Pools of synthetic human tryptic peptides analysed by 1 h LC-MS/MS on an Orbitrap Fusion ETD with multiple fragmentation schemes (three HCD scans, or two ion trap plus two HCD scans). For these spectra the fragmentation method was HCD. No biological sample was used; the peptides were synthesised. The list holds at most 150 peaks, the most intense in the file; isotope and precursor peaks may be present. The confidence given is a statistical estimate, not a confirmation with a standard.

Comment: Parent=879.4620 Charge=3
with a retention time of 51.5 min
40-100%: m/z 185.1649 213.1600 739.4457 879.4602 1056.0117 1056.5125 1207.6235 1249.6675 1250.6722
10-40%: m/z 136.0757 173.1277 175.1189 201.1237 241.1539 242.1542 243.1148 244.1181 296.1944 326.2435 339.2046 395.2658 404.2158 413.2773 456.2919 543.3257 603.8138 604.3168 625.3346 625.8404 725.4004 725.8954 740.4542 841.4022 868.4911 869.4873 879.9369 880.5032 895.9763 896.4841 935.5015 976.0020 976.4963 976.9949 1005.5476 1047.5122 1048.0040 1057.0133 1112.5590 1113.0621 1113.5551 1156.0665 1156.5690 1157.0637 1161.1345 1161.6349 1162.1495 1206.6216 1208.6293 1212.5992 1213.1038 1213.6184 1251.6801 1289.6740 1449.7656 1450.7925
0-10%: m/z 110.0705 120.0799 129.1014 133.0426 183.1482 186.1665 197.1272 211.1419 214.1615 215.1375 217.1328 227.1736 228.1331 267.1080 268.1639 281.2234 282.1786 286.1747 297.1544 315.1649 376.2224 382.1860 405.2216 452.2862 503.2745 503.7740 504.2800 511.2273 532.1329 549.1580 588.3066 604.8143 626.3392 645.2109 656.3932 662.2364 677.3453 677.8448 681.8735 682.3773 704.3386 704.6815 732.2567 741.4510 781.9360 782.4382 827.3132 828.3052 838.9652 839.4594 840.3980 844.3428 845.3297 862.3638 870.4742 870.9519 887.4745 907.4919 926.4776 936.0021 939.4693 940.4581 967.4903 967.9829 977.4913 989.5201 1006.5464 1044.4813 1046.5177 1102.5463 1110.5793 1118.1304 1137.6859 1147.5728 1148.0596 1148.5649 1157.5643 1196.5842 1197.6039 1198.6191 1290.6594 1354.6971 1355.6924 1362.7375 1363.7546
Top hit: LVLSLC(+57.02)C(+57.02)NNLSLPFHEPVSPLAR [99%]
Modifications: carbamidomethylation on C6 and carbamidomethylation on C7
Precursor error: +1.0 ppm
Matched intensity: 65%
Neutral mass: 2635.364 Da
Order not fixed by the main ion series: L1-V2, P13-F14, P17-V18, P20-A22
Fragment matches: y1+ 175.12 | y4+ 456.29 | y5+ 543.33 | y7+ 739.45 | y8+ 868.49 | y9+ 1005.55 | y9++ 503.27 | y11+ 1249.67 | y11++ 625.33 | y12+ 1362.74 | y12++ 681.87 | y13+ 1449.77 | y13++ 725.40 | y14++ 781.94 | y15++ 838.97 | y16++ 895.98 | y17++ 976.00 | y18++ 1056.01 | y19++ 1112.56 | y20++ 1156.07 | y21++ 1212.60 | b2+ 213.16 | b3+ 326.24 | b4+ 413.28 | b18++ 1047.51 | y16-NH3++ 887.47 | y17-NH3++ 967.49 | y20-NH3++ 1147.57 | b4-H2O+ 395.27 | b16-H2O++ 940.46 | a2+ 185.16 | precursor+++ 879.46 | internal LS-CO 173.13 | internal LP-CO 183.15 | internal PV 197.13 | internal LS 201.12 | internal LP 211.14 | internal NL 228.13 | internal HE 267.11 | internal PLA 282.18 | internal NLS-H2O 297.15 | internal NLS 315.16 | internal PFH 382.19 | internal PFHE 511.23 | internal C(+57.02)C(+57.02)NN 549.16 | H immonium 110.07 | F immonium 120.08 | C(cam) immonium 133.04 | a2+ M+1 186.17 | b2+ M+1 214.16 | y9++ M+1 503.77 | y9++ M+2 504.28 | y11++ M+1 625.84 | y11++ M+2 626.34 | y12++ M+1 682.38 | y13++ M+1 725.90 | y7+ M+1 740.45 | y7+ M+2 741.45 | y14++ M+1 782.44 | y15++ M+1 839.46 | y8+ M+1 869.49 | y16++ M+1 896.48 | y17++ M+1 976.50 | y17++ M+2 976.99 | y17++ M+3 977.49 | y9+ M+1 1006.55 | y18++ M+1 1056.51 | y18++ M+2 1057.01 | y19++ M+1 1113.06 | y19++ M+2 1113.56 | y20++ M+1 1156.57 | y20++ M+2 1157.06 | y20++ M+3 1157.56 | y21++ M+1 1213.10 | y11+ M+1 1250.67 | y11+ M+2 1251.68